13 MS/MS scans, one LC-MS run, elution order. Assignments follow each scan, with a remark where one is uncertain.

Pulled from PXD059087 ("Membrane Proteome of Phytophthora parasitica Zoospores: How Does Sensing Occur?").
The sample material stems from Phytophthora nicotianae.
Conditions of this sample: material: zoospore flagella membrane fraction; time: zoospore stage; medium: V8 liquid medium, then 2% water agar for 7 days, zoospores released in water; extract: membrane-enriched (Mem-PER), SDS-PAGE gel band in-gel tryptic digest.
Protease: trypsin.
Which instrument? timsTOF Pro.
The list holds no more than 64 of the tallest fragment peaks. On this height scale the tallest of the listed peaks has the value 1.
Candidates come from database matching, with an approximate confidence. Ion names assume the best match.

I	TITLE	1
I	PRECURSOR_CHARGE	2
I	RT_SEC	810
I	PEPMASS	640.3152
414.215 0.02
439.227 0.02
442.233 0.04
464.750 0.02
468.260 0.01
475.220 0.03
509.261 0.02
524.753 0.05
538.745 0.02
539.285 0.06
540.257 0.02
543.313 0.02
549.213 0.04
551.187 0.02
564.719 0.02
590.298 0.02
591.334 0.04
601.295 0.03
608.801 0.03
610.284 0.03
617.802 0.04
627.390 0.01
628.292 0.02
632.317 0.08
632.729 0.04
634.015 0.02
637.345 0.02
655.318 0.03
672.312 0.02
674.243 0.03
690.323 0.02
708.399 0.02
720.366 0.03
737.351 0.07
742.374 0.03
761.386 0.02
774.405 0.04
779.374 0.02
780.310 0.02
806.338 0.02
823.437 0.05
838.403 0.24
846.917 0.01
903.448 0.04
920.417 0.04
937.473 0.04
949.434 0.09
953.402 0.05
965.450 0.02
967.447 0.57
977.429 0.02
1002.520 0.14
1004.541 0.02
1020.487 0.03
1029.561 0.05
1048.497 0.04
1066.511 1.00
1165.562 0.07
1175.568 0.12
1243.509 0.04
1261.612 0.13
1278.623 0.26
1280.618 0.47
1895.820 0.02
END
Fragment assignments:
1066.511 y9
967.447 y8
838.403 y7
1002.520 y9-CH4SO
949.434 y8-H2O
1165.562 y10
737.351 y6
524.753 y9-H2O++
774.405 y7-CH4SO
1048.497 y9-H2O
442.233 b4
903.448 y8-CH4SO
475.220 y8-H2O++
672.312 b6-H2O
690.323 b6
What it could be:
* NVVETM(+15.99)LESNK: 99%
Explained intensity: 53%
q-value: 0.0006
Precursor neutral mass: 1278.616 Da
Residues whose order the peaks leave open: L7-K11

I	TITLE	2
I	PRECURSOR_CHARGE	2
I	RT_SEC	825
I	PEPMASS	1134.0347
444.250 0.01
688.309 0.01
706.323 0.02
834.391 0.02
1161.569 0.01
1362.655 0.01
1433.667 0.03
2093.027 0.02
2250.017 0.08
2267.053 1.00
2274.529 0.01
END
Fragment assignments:
2267.053 parent
1433.667 y14
706.323 b7
834.391 b8
688.309 b7-H2O
444.250 y4
1161.569 y11
What it could be:
* SSDTTTLQANSNTNVDSSAPTR: 60%
Precursor neutral mass: 2266.055 Da

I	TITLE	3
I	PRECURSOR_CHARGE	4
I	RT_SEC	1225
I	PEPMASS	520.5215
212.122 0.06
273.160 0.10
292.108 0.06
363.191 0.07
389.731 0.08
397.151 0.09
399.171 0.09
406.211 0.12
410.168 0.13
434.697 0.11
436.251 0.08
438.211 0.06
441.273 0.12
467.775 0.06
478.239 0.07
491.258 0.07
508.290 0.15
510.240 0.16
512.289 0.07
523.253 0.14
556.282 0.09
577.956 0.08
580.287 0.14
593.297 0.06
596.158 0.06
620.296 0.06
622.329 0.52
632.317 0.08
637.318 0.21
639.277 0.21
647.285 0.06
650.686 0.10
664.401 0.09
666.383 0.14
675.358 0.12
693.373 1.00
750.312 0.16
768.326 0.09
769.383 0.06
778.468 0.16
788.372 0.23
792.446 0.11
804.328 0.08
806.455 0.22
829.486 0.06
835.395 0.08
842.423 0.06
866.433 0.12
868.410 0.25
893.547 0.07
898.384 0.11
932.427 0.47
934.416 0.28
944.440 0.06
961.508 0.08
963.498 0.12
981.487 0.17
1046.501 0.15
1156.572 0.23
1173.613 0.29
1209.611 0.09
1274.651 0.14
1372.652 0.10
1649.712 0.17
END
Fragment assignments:
693.373 b8
622.329 b7
932.427 y8
788.372 y6
806.455 b9
637.318 y11++
508.290 b5
523.253 y9++
675.358 b8-H2O
397.151 int. GSHD
1209.611 y11-CH4SO
632.317 y18+++
491.258 y9-CH4SO++
What it could be:
* IAVHSGGAIVEIGSHDELM(+15.99)K: 90%
Explained intensity: 37%
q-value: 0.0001
Precursor neutral mass: 2078.057 Da
Residues whose order the peaks leave open: I1-A2, V3-S5, V10-E11, G13-S14, H15-K20

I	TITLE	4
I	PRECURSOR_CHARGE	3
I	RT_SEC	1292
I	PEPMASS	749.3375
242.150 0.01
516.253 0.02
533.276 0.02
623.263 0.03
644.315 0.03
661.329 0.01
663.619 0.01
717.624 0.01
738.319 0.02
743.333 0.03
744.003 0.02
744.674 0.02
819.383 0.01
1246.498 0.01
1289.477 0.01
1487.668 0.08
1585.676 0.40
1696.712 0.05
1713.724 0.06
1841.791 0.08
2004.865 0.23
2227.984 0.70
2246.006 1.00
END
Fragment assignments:
2246.006 parent
1585.676 y13
2004.865 y16
1841.791 y15
1713.724 y14
1696.712 y14-NH3
644.315 b5-NH3
743.333 parent-H2O+++
623.263 y10++
533.276 b4
516.253 b4-NH3
819.383 y7
661.329 b5
242.150 b2
What it could be:
* QIYQQPGWC(+57.02)EHDADEITR: 90%
Explained intensity: 69%
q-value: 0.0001
Precursor neutral mass: 2244.991 Da
Residues whose order the peaks leave open: Q1-I2, P6-W8, C9-H11, D12-R18

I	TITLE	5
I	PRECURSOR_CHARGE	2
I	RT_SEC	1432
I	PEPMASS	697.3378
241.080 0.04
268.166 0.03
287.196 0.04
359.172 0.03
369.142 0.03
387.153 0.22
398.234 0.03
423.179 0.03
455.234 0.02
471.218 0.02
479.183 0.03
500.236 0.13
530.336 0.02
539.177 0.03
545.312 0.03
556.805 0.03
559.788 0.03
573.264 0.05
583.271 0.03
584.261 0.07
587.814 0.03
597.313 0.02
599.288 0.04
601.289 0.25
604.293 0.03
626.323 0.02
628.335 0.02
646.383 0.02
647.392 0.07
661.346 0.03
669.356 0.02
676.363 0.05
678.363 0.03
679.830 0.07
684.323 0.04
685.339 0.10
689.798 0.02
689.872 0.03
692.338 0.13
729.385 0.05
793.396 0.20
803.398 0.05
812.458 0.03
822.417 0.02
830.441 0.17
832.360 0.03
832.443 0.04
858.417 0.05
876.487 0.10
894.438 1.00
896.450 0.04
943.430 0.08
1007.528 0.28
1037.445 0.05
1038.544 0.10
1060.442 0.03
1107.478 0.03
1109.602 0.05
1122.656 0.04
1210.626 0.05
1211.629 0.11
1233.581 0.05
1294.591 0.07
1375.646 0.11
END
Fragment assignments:
894.438 y8
1007.528 y9
601.289 b5
387.153 b3
793.396 y7
830.441 y8-CH4SO
500.236 b4
692.338 y6
584.261 b5-NH3
1233.581 y11-NH3
684.323 b6-H2O
241.080 b2-H2O
369.142 b3-H2O
583.271 b5-H2O
479.183 int. TTM(+15.99)E
559.788 y10-NH3++
545.312 y5
832.360 b7-NH3
What it could be:
* (+42.01)-TDQITTM(+15.99)EGAIR: 90%
Explained intensity: 58%
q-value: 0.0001
Precursor neutral mass: 1392.661 Da
Residues whose order the peaks leave open: T1-Q3, E8-R12

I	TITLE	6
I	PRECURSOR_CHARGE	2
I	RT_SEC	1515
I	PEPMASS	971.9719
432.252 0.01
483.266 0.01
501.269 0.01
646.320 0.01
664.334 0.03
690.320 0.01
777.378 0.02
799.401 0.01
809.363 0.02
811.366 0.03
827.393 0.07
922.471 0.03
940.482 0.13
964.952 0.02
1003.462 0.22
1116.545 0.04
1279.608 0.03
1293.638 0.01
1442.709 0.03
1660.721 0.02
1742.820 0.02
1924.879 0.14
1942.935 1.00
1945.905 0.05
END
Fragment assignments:
1942.935 parent
1003.462 y9
940.482 b9
827.393 b8
1116.545 y10
664.334 b7
922.471 b9-H2O
1279.608 y11
1742.820 y16
501.269 b6
646.320 b7-H2O
799.401 a8
432.252 y4
What it could be:
* LSAGTAYYIPESEEPSTK: 90%
Explained intensity: 82%
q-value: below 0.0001
Precursor neutral mass: 1941.929 Da
Residues whose order the peaks leave open: L1-S2, A3-A6, P10-E14, P15-K18

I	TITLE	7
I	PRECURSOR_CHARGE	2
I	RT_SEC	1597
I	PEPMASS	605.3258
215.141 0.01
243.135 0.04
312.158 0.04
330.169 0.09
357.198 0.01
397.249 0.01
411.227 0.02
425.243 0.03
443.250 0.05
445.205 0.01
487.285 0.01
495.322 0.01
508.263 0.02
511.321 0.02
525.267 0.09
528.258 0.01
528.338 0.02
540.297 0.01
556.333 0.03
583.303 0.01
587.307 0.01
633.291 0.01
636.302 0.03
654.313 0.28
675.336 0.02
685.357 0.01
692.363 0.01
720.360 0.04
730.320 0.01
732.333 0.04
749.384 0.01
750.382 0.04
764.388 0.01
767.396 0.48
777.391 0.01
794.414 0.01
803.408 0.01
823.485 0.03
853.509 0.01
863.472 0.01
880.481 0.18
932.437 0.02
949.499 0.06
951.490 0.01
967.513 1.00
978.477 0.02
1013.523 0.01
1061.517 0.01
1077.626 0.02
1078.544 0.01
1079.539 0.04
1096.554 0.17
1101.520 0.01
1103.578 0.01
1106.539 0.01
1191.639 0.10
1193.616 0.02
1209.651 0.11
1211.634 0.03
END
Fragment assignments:
967.513 y8
767.396 y6
654.313 y5
880.481 y7
1096.554 y9
525.267 y4
330.169 b3
949.499 y8-H2O
443.250 b4
243.135 b2
1079.539 y9-NH3
312.158 b3-H2O
556.333 b5
425.243 b4-H2O
636.302 y5-H2O
528.338 a5
411.227 y3
749.384 y6-H2O
215.141 a2
1078.544 y9-H2O
What it could be:
* LESLLENYTK: 99%
Explained intensity: 76%
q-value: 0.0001
Precursor neutral mass: 1208.637 Da
Residues whose order the peaks leave open: Y8-K10

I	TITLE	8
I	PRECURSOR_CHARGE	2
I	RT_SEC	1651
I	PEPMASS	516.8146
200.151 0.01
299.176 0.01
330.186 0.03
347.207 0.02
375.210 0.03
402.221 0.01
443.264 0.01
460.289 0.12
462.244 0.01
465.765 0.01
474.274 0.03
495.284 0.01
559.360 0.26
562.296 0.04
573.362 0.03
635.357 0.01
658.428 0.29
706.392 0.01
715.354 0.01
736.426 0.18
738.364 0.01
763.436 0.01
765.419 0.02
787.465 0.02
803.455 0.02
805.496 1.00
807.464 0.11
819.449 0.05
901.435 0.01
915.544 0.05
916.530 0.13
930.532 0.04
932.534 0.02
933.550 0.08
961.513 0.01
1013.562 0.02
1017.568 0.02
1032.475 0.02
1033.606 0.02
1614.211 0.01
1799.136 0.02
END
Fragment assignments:
805.496 y7
658.428 y6
559.360 y5
916.530 y8-NH3
460.289 y4
933.550 y8
915.544 y8-H2O
375.210 b3
474.274 b4
787.465 b7
347.207 y3
443.264 y4-NH3
What it could be:
* VQFVVITAR: 99%
Explained intensity: 72%
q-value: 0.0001
Precursor neutral mass: 1031.615 Da
Residues whose order the peaks leave open: A8-R9

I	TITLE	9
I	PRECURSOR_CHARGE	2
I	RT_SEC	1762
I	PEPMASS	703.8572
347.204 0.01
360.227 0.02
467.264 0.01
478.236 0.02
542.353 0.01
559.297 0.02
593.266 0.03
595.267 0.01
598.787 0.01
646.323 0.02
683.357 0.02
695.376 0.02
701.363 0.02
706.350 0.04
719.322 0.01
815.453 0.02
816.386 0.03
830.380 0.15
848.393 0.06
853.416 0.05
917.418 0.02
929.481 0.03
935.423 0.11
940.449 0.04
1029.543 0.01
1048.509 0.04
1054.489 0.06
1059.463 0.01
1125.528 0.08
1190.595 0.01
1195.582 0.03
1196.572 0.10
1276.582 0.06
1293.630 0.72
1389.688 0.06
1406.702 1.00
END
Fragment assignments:
1406.702 parent
1293.630 y12
1196.572 y11
1125.528 y10
1054.489 y9
1276.582 y12-NH3
853.416 y7
940.449 y8
706.350 y6
929.481 b9
593.266 y5
478.236 y4
701.363 b7
683.357 b7-H2O
598.787 y11++
467.264 b5
What it could be:
* IPAANSFIDMEAK: 99%
Explained intensity: 77%
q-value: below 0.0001
Precursor neutral mass: 1405.700 Da
Residues whose order the peaks leave open: M10-K13

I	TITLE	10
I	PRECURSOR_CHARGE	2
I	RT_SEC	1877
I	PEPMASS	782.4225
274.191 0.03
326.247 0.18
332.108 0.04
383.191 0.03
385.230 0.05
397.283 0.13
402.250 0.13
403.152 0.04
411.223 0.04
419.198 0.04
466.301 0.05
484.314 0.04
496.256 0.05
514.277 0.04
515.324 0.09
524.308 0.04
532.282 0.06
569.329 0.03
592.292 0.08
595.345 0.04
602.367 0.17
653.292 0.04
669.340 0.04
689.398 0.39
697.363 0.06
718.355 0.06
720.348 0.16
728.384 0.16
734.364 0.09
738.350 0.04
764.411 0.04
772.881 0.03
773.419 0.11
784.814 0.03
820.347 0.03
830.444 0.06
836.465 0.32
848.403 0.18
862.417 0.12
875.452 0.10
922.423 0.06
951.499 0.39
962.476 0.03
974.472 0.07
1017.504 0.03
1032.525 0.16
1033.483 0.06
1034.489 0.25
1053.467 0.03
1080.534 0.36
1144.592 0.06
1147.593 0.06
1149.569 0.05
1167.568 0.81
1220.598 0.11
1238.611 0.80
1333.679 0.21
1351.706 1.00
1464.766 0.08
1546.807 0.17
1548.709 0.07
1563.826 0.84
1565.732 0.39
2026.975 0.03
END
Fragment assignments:
1351.706 y12
1167.568 y10
1238.611 y11
689.398 y6
951.499 y8
1080.534 y9
836.465 y7
1333.679 y12-H2O
326.247 b3
602.367 y5
728.384 b7
397.283 b4
402.250 y3
1220.598 y11-H2O
773.419 parent-H2O++
875.452 b8
515.324 y4
1464.766 y13
1144.592 b11-H2O
466.301 b5-H2O
1149.569 y10-H2O
595.345 b6-H2O
484.314 b5
332.108 int. SED
962.476 b9
274.191 y2
What it could be:
* VIIASEDFSSIQVR: 99%
Explained intensity: 61%
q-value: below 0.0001
Precursor neutral mass: 1562.830 Da
Residues whose order the peaks leave open: V13-R14
Likely interfering peptide: MSLSLWQQGTC(+57.02)VR, 2+, precursor 783.39. Ions: b4 419.198, b5 532.282, y5 592.292, y6 720.348, y7 848.403, y8 1034.489

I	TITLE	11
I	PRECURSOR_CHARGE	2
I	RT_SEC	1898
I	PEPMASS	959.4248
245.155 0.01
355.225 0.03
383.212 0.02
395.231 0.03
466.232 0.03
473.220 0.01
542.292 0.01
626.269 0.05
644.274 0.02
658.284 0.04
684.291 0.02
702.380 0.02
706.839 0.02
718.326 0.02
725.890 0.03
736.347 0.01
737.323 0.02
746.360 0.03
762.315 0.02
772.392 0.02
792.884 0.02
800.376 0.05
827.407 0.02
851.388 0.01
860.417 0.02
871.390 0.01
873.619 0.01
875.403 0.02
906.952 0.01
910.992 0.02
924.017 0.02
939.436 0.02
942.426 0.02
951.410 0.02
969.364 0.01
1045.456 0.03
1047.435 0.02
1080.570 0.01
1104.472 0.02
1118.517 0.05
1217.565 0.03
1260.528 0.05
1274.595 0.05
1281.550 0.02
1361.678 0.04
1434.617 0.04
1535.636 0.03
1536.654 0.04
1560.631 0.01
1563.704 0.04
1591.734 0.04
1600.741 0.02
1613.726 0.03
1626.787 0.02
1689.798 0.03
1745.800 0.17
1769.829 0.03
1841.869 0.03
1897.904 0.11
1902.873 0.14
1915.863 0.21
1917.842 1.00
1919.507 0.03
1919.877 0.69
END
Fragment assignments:
1917.842 parent
1745.800 y15
1274.595 y11
626.269 b6-H2O
1434.617 y12
466.232 b5-H2O
395.231 y3
1535.636 y13
1045.456 b10
1217.565 y10
644.274 b6
1104.472 y9
542.292 y4
What it could be:
* DGPITC(+57.02)GIAC(+57.02)SDEFTFK: 90%
Explained intensity: 40%
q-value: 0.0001
Precursor neutral mass: 1916.835 Da
Residues whose order the peaks leave open: D1-G2, P3-I4, A9-C10, S11-E13, T15-K17

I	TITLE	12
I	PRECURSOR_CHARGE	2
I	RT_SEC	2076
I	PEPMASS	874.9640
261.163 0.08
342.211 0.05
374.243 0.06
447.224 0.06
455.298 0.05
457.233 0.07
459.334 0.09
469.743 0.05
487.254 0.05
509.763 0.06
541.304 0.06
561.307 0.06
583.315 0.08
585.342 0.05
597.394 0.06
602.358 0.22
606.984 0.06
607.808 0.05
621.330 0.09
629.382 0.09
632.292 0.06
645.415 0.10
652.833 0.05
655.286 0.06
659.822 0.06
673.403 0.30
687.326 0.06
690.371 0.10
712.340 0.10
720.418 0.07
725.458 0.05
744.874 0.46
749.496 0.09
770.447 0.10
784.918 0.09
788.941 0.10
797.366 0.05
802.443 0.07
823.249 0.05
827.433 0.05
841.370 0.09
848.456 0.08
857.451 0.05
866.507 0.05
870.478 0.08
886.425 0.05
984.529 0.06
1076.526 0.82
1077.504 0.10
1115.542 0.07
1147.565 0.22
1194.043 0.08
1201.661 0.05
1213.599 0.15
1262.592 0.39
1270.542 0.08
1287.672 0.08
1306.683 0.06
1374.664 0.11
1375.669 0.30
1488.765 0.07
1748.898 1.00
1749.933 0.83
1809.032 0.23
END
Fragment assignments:
1076.526 y10
744.874 y14++
1262.592 y12
673.403 b6
1375.669 y13
1147.565 y11
602.358 b5
770.447 b7
261.163 b2
1488.765 y14
374.243 b3
What it could be:
* FLLLDAPASEDTLTDK: 90%
Explained intensity: 35%
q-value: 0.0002
Precursor neutral mass: 1747.913 Da
Residues whose order the peaks leave open: F1-L2, A8-K16

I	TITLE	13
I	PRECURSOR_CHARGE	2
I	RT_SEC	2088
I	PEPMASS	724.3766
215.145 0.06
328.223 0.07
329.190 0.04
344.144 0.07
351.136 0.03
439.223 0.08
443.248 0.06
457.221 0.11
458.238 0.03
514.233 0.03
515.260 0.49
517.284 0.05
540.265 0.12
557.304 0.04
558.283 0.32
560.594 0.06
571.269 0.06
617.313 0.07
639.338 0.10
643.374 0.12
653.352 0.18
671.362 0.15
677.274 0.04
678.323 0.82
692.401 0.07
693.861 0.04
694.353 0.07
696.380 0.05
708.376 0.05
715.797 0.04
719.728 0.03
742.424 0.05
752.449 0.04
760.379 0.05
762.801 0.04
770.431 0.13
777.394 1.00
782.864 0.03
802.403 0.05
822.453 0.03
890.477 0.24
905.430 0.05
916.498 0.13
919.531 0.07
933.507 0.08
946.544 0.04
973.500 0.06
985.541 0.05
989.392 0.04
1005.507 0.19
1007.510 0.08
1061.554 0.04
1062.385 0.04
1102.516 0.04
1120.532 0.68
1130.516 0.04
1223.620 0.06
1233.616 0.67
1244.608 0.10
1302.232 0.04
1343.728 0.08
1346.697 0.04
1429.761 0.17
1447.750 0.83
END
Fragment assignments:
777.394 y7
1447.750 parent
678.323 y6
1120.532 y10
1233.616 y11
515.260 y5
558.283 b5
890.477 y8
1005.507 y9
653.352 b6-H2O
671.362 b6
770.431 b7
540.265 b5-H2O
933.507 b8
344.144 int. LDD
328.223 b3
617.313 y11++
443.248 b4
1102.516 y10-H2O
1346.697 y12
329.190 y3
458.238 y4
What it could be:
* TLLDDIVYGEGPR: 99%
Explained intensity: 71%
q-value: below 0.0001
Precursor neutral mass: 1446.739 Da
Residues whose order the peaks leave open: G11-R13